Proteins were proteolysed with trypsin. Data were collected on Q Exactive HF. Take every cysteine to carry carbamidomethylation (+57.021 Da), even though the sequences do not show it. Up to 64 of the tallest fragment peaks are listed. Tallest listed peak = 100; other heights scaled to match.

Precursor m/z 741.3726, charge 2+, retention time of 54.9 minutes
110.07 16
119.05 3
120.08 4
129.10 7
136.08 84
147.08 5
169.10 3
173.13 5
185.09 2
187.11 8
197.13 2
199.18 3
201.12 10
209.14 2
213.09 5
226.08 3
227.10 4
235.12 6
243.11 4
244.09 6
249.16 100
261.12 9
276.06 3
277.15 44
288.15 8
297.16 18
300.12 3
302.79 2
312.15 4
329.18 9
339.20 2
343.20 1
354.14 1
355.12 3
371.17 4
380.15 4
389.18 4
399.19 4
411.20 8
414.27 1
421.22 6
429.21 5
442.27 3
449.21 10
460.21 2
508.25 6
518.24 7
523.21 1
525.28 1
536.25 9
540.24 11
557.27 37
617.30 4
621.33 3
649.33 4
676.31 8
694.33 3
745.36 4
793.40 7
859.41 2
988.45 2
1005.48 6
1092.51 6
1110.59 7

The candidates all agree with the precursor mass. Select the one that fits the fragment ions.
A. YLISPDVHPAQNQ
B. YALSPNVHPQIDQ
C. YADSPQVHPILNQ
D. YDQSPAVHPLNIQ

The peptide is YLISPDVHPAQNQ (A). Looking at matched b and y ions, we get 10 for A, 1 for B, 2 for C and 1 for D.

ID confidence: 0.99
Matched peaks: immonium H = 110.07 | immonium Y = 136.08 | y1 = 147.08 | internal PA = 169.10 | internal IS-CO = 173.13 | internal SP = 185.09 | internal IS = 201.12 | internal PD = 213.09 | internal HP = 235.12 | y2-H2O = 243.11 | y2-NH3 = 244.09 | a2 = 249.16 | y2 = 261.12 | b2 = 277.15 | internal PAQ = 297.16 | internal SPD = 300.12 | internal PDV = 312.15 | y3-H2O = 371.17 | y3 = 389.18 | internal SPDV = 399.19 | internal PAQN = 411.20 | internal PDVH = 449.21 | y4 = 460.21 | y5-NH3 = 540.24 | y5 = 557.27 | internal PDVHPA = 617.30 | y6 = 694.33 | y7 = 793.40 | y9-NH3 = 988.45 | y9 = 1005.48 | y10 = 1092.51